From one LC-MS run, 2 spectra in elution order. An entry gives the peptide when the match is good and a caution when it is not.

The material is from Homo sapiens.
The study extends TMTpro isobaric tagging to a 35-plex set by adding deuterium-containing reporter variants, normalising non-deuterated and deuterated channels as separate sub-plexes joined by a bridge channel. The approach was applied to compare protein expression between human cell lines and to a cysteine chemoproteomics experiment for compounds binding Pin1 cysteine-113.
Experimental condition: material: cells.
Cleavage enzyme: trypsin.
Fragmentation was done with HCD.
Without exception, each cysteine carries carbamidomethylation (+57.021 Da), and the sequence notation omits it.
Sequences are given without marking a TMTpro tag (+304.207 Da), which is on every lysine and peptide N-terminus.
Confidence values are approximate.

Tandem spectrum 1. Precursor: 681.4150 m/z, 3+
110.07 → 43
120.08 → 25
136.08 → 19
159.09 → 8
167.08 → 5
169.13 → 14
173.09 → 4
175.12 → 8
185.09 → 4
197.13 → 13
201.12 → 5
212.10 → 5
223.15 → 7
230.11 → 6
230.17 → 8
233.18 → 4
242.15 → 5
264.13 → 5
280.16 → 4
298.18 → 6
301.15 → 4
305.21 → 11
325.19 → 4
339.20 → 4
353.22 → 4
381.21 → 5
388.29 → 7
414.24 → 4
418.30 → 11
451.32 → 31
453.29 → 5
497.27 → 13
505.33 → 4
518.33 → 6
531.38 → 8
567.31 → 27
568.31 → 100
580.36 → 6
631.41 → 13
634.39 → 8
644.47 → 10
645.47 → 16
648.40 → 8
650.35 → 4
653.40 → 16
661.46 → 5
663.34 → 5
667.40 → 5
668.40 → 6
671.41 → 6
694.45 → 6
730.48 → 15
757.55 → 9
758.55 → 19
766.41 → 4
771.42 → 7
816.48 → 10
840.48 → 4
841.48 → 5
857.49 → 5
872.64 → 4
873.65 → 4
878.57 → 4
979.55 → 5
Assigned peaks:
| m/z | ion |
|---|---|
| 136.08 | Y immonium |
| 159.09 | W immonium |
| 305.21 | cleaved tag |
| 451.32 | y1 |
| 518.33 | b3 |
| 631.41 | b4 |
| 671.41 | y3 |
| 730.48 | b5 |
| 857.49 | y4 |
Rank 1: AAALVLQTIWGYK
P(correct): 0.80

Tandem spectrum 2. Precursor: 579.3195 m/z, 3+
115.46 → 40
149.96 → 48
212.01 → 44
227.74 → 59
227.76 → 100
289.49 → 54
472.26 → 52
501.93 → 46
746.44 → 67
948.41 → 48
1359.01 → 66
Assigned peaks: none
Rank 1: none found